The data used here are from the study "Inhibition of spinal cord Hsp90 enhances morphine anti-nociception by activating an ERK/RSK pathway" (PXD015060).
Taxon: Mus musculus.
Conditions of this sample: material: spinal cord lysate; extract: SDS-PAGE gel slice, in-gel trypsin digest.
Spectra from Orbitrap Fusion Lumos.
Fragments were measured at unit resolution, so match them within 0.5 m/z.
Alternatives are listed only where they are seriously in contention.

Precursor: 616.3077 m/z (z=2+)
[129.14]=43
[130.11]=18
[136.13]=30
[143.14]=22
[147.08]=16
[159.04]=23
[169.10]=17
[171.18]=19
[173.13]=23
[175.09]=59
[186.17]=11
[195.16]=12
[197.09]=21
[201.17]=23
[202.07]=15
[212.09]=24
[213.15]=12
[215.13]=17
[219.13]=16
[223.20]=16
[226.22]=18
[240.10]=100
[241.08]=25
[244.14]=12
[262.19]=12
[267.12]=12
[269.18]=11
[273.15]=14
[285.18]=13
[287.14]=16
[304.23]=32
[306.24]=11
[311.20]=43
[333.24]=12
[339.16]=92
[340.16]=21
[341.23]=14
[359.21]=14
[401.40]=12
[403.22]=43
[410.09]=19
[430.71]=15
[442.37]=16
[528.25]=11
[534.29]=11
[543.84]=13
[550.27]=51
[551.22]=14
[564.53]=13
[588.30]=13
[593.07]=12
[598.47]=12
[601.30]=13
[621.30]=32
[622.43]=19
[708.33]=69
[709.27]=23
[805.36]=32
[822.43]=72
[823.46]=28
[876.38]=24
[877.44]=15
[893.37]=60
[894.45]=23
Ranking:
#1 [Dehydrated]-EQVANSAFVER - 99%
Elemental formula: C53H82N16O18 | Calculated monoisotopic mass: 1230.5993 Da | Error: +1.3 ppm | Protein match: Heat shock protein HSP 90-beta (Hsp90ab1, P11499) | Location: 492-502 | Neutral mass: 1230.601 Da | Residues the ladder does not order: E1-Q2
Labelled peaks: 175.09 = y1+ +R; 304.23 = y2+ +E; 403.22 = y3+ +V; 550.27 = y4+ +F; 621.30 = y5+ +A; 708.33 = y6+ +S; 822.43 = y7+ +N; 893.37 = y8+ +A; 240.10 = b2+ +[Dehydrated]-EQ; 339.16 = b3+ +V; 410.09 = b4+ +A; 287.14 = y2-NH3+; 876.38 = y8-NH3+; 212.09 = a2+; 311.20 = a3+; 551.22 = y4+ isotope; 709.27 = y6+ isotope; 823.46 = y7+ isotope; 877.44 = y8-NH3+ isotope; 894.45 = y8+ isotope